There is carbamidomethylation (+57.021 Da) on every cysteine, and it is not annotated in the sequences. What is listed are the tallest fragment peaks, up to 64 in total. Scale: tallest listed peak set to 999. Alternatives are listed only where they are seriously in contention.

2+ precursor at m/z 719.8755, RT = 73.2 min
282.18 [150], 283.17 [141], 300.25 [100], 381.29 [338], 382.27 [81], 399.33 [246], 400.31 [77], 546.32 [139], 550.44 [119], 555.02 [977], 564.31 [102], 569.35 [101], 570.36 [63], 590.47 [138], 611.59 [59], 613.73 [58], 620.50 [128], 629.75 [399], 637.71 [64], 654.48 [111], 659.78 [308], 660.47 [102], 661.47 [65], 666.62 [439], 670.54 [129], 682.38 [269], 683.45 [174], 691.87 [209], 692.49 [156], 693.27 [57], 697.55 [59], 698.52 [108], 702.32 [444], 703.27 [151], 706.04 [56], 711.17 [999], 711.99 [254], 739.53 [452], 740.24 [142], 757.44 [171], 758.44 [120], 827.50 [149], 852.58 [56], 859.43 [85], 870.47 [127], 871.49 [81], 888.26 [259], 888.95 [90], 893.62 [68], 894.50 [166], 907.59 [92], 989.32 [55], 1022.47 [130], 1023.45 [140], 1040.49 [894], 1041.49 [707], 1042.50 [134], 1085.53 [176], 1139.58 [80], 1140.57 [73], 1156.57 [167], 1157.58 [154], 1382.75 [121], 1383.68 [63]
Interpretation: VVTVPSSSLGTQTY
P(correct): 90%
Modifications: none
Theoretical neutral mass: 1437.7351 Da
Matched intensity: 43%
Bonds covered: 6 of 13
Peak annotations: b(3)-H2O at 282.18, y(2) at 283.17, b(3) at 300.25, b(4)-H2O at 381.29, b(4)-H2O isotope at 382.27, b(4) at 399.33, b(4) isotope at 400.31, y(5) at 569.35, b(7) at 670.54, y(6) at 682.38, p-H2O++ at 711.17, b(8) at 757.44, b(9)-H2O at 852.58, b(9) at 870.47, b(9) isotope at 871.49, y(10)-H2O at 1022.47, y(10)-NH3 at 1023.45, y(10) at 1040.49, y(10) isotope at 1041.49, y(11) at 1139.58, y(11) isotope at 1140.57, b(12) at 1156.57, b(12) isotope at 1157.58

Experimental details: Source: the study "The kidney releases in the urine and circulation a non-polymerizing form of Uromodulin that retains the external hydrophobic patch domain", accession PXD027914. Species: Homo sapiens. Sample details: method: Orbitrap Fusion Lumos, chymotrypsin digest, CID. Protease for the digest: chymotrypsin. Which fragmentation method? CID. Fragment tolerance: 0.5 m/z.